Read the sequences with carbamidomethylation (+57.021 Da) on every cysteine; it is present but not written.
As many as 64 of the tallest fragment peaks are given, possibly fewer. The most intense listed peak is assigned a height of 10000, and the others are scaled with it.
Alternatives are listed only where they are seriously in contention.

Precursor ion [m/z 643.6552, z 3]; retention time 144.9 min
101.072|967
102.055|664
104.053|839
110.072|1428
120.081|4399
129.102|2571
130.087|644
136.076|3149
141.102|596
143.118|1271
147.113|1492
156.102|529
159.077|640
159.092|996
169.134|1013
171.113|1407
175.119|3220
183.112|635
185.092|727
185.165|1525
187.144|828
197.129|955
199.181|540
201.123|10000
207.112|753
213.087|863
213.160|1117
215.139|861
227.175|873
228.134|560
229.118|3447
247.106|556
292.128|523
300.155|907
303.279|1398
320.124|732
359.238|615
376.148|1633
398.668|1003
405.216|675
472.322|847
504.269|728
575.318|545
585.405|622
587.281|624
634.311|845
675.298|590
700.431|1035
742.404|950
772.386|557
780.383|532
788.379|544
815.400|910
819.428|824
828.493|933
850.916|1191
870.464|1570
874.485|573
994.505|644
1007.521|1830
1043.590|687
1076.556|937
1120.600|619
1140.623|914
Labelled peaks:
201.123,a2
229.118,b2
175.119,y1
136.076,immonium Y
1007.521,y8
870.464,y7
110.072,immonium H
850.916,y15^2
815.400,y14^2
300.155,b3
104.053,immonium M
504.269,y8^2
1120.600,y9
Candidate: DIASGMAYLHSMNIIHR (90%)
Chemical formula: C83H133N25O24S2; Calculated mass: 1927.9397 Da; Share of listed intensity explained: 38%; Cleavages seen: 6 of 16; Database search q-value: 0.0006; Source protein: LIM domain kinase 1 (LIMK1, P53667); Location: 443-459; Organism: Homo sapiens; Neutral mass: 1927.944 Da; Order taken from the database: D1-I2, S4-Y8, S11-H16
Probable co-eluting peptide: LGEPDYIPSQQDILLAR (3+), giving b2 171.113, y3 359.238, y4 472.322, y5 585.405, b6 675.298, y6 700.431, b7 788.379, y7 828.493

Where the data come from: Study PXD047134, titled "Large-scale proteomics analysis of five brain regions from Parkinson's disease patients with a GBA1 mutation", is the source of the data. In terms of species, the sample is from Homo sapiens. Sample conditions: material: brain tissue; clinical group: control. Peptides were generated by digestion with trypsin. The fragmentation method was HCD, and the measurements were made on Q Exactive HF.